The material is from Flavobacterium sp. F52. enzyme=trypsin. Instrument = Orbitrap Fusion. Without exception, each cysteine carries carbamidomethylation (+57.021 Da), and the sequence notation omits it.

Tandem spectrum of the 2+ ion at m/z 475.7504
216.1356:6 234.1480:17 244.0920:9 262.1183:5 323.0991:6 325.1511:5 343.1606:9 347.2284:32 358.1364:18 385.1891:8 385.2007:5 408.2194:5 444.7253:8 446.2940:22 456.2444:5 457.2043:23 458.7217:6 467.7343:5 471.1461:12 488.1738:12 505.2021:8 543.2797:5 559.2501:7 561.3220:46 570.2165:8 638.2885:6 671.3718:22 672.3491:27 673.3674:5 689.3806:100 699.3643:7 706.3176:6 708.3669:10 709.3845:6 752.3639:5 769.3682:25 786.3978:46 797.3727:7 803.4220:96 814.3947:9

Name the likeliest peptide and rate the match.
FNQDVLSK
Conf.: 0.99

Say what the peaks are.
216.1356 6 y_2-18
234.1480 17 ?
244.0920 9 QD internal
262.1183 5 b_2
323.0991 6 ?
325.1511 5 ?
343.1606 9 QDV internal
347.2284 32 y_3
358.1364 18 NQD internal
385.1891 8 ?
385.2007 5 ?
408.2194 5 ?
444.7253 8 ?
446.2940 22 y_4
456.2444 5 QDVL internal
457.2043 23 NQDV internal
458.7217 6 ?
467.7343 5 ?
471.1461 12 ?
488.1738 12 b_4-17
505.2021 8 b_4
543.2797 5 ?
559.2501 7 ?
561.3220 46 y_5
570.2165 8 ?
638.2885 6 ?
671.3718 22 y_6-18
672.3491 27 y_6-17
673.3674 5 ?
689.3806 100 y_6
699.3643 7 ?
706.3176 6 ?
708.3669 10 ?
709.3845 6 ?
752.3639 5 ?
769.3682 25 ?
786.3978 46 y_7-17
797.3727 7 ?
803.4220 96 y_7
814.3947 9 ?

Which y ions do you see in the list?
y3, y4, y5, y6 and y7.

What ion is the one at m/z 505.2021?
The peak at m/z 505.2021 is b_4: the first 4 residues (FNQD), charge 1+.

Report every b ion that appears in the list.
b2 and b4.

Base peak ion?
The peak at m/z 689.3806 is the ion y_6, which here means the last 6 residues (QDVLSK), charge 1+.